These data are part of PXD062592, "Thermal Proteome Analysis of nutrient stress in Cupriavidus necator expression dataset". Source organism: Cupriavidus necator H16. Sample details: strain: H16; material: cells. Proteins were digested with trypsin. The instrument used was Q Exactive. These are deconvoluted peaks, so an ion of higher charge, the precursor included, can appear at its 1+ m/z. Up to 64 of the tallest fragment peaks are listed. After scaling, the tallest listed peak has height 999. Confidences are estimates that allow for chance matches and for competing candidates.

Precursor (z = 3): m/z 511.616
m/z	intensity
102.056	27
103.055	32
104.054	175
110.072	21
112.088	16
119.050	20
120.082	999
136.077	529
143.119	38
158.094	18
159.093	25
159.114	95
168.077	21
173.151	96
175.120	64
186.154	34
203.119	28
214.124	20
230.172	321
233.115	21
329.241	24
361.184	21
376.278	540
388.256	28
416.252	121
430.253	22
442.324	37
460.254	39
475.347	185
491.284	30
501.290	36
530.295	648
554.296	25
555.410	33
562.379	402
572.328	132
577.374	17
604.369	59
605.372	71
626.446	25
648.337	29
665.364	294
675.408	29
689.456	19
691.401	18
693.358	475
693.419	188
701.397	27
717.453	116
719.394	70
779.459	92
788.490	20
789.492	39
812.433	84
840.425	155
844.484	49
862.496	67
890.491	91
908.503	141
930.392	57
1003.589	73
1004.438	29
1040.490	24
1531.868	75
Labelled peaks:
- 376.278: y1 +K[+229.1629]
- 475.347: y2 +V
- 562.379: y3 +S
- 693.419: y4 +M
- 416.252: b1 +[+229.1629]-W
- 530.295: b2 +N
- 693.358: b3 +Y
- 840.425: b4 +F
- 675.408: y4-H2O
- 1040.490: b6-H2O
- 388.256: a1
- 665.364: a3
- 812.433: a4
- 104.054: Imm-M
- 120.082: Imm-F
- 136.077: Imm-Y
- 159.093: Imm-W
- 230.172: intact tag
ID: [+229.1629]-WNYFMSVK[+229.1629]
How sure: almost certain
PTMs: a TMT 6/10/11-plex tag on the N-terminus and a TMT 6/10/11-plex tag on K8; Monoisotopic mass: 1531.8263 Da; Explained intensity: 71%; Backbone bonds with an ion: 7 of 7; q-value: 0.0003; Cleavage: one end was not made by the enzyme; Order not fixed by the main ion series: none